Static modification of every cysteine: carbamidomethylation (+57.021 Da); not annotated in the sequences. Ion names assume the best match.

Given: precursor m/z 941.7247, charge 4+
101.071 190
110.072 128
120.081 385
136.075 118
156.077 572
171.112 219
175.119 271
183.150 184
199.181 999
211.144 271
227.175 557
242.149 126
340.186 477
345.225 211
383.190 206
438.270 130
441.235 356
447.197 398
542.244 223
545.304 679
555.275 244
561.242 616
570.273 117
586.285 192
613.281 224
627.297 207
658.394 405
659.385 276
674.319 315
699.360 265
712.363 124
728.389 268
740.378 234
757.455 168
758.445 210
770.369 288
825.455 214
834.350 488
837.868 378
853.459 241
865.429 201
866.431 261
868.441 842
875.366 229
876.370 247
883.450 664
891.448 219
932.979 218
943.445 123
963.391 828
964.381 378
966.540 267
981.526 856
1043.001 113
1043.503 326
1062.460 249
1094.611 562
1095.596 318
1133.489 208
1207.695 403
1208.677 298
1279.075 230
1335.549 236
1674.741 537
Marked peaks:
| m/z | ion |
|---|---|
| 156.08 | y(1) |
| 447.20 | y(3) |
| 561.24 | y(4) |
| 674.32 | y(5) |
| 834.35 | y(6) |
| 963.39 | y(7) |
| 1062.46 | y(8) |
| 1133.49 | y(9) |
| 1335.55 | y(11) |
| 1674.74 | y(14) |
| 837.87 | y(14)++ |
| 1279.08 | y(23)++ |
| 227.18 | b(2) |
| 853.46 | b(8) |
| 966.54 | b(9) |
| 1094.61 | b(10) |
| 1207.70 | b(11) |
| 199.18 | a(2) |
| 340.19 | int(PLE) |
| 383.19 | int(PSPT) |
| 441.24 | int(PTLE) |
| 542.24 | int(PLESD) |
| 555.28 | int(PSPTAT) |
| 570.27 | int(PTLEE) |
| 613.28 | int(PLESDA) |
| 627.30 | int(PTLEEG) |
| 101.07 | Q immonium |
| 110.07 | H immonium |
| 136.08 | Y immonium |
Ranked matches:
1. IIPTLEEGLQLPSPTATSQLPLESDAVECLNYQH, 90%
Chemical formula: C165H263N41O57S; Matched intensity: 50%; From protein: Heterogeneous nuclear ribonucleoprotein K (HNRNPK, P61978); Taxon: Homo sapiens; Stretches of unproven order: P3-G8, P12-L20, P21-E23, S24-D25, Y32-Q33

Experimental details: Sample origin: Homo sapiens. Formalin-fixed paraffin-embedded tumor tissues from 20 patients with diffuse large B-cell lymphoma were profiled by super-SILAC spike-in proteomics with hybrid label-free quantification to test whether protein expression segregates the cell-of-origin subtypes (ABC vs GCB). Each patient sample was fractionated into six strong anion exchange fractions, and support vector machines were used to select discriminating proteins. Sample conditions: material: formalin-fixed paraffin-embedded tumor tissue; clinical group: diffuse large B-cell lymphoma; mixed: patient tumor and super-SILAC cell line standard; extract: tryptic peptides, strong anion exchange fractionation. The method of fragmentation was HCD.